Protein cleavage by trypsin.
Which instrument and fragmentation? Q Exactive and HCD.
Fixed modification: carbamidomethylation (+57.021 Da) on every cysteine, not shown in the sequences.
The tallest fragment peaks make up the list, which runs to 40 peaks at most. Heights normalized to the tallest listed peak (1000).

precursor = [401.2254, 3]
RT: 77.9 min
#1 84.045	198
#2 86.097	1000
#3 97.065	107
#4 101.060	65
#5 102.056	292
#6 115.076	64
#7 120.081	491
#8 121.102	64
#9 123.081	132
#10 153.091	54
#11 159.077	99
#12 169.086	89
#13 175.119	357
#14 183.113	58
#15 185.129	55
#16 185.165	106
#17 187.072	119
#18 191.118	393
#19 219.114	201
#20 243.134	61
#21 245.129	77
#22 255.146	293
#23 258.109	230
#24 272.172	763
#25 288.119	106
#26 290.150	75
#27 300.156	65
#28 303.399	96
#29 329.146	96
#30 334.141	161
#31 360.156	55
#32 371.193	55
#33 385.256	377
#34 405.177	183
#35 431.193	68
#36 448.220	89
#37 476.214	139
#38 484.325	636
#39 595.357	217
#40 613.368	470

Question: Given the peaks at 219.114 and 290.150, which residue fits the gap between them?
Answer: The peaks are 71.036 apart, matching alanine (A) with residue mass 71.037.

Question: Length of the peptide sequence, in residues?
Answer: It has 11 residues.

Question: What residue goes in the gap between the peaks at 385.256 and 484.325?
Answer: Spacing 99.069 -> valine (V), residue mass 99.068.

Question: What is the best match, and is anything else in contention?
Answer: AFADALEVIPR
ID confidence: 99%

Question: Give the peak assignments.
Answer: 84.045 [imm. E-H2O]; 86.097 [imm. L/I]; 102.056 [imm. E]; 120.081 [imm. F]; 159.077 [int(AD-CO)]; 175.119 [y(1)]; 185.129 [int(AL)]; 187.072 [int(AD)]; 191.118 [a(2)]; 219.114 [b(2)]; 243.134 [int(LE)]; 255.146 [y(2)-NH3]; 258.109 [int(ADA)]; 272.172 [y(2)]; 290.150 [b(3)]; 300.156 [int(DAL)]; 334.141 [int(FAD)]; 371.193 [int(ADAL)]; 385.256 [y(3)]; 405.177 [b(4)]; 448.220 [a(5)]; 476.214 [b(5)]; 484.325 [y(4)]; 595.357 [y(5)-H2O]; 613.368 [y(5)]

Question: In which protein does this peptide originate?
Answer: Thermosome subunit (H0S71_04300, A0A7J9S155), residues 432 to 442 (other genes whose proteins hold it: 3).

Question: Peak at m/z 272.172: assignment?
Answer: At m/z 272.172: y(2), corresponding to the last 2 residues (PR), charge 1+.

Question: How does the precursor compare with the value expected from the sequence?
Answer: Theoretical m/z 401.2240; mass error +3.4 ppm.

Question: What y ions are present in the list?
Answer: y1, y2, y3, y4 and y5.